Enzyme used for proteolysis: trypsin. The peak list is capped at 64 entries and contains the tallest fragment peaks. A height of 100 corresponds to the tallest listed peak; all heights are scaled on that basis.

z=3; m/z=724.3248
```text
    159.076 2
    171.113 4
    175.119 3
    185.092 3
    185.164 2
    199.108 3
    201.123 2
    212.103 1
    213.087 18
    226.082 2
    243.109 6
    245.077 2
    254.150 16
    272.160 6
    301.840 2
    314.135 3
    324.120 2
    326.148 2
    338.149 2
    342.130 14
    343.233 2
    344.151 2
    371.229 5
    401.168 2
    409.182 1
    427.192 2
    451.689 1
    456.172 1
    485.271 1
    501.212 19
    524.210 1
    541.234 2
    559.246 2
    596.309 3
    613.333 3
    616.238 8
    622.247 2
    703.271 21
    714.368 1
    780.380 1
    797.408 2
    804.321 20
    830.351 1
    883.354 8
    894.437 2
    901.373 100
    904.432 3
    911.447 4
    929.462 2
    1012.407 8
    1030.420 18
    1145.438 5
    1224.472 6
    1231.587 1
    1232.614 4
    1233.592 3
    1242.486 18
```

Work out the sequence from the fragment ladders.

Precursor m/z 724.3248, charge 3+, neutral mass 2169.953 Da.

y ladder (C-terminus first), start = water + proton (19.018):
y1 175.119: +156.101 = R
y2 338.149: +163.030 = M(+31.99)
y3 501.212: +163.063 = Y
y4 616.238: +115.026 = D
y5 703.271: +87.033 = S
y6 804.321: +101.050 = T
y7 901.373: +97.052 = P
y8 1030.420: +129.047 = E
y9 1145.438: +115.018 = D
y10 1242.486: +97.048 = P
Last y ion to whole peptide (MH+): 928.47 = a gap, left open

b ladder as read from the N-terminus, with a proton (1.007) as the base:
b2 159.076: +158.069 = a gap that may be A + S, or G + T (this step gives no order)
b3 272.160: +113.084 = L/I
b4 371.229: +99.069 = V
b5 485.271: +114.042 = N
b6 613.333: +128.062 = Q
b7 714.368: +101.035 = T
b9 929.462: +215.094 = a gap that may be N + T, or Q + S (this step gives no order)

From these steps alone: [158.069 Da]LVNQT[215.094 Da]PDEPTSDYM[+31.9898]R. L = Leu or Ile.

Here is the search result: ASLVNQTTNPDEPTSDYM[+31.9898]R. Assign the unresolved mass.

158.069 = AS (calculated 158.069)
215.094 = TN (calculated 215.091)
The whole peptide comes to 2169.948 Da, against 2169.953 measured.

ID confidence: high
Fragment annotation:
y1 +R 175.119
y2 +M[+31.9898] 338.149
y3 +Y 501.212
y4 +D 616.238
y5 +S 703.271
y6 +T 804.321
y7 +P 901.373
y8 +E 1030.420
y9 +D 1145.438
y10 +P 1242.486
b2 +AS 159.076
b3 +L 272.160
b4 +V 371.229
b5 +N 485.271
b6 +Q 613.333
b7 +T 714.368
b9 +TN 929.462
y7-H2O 883.354
y8-H2O 1012.407
y10-H2O 1224.472
b3-H2O 254.150
b6-NH3 596.309
b8-H2O 797.408
b9-H2O 911.447
a4 343.233
int. PT-CO 171.113
int. PD-CO 185.092
int. PT 199.108
int. SL 201.123
int. NP 212.103
int. PD 213.087
int. NQ 243.109
int. DE 245.077
int. PDE-H2O 324.120
int. PDE 342.130
int. PTSD 401.168
int. NPDE 456.172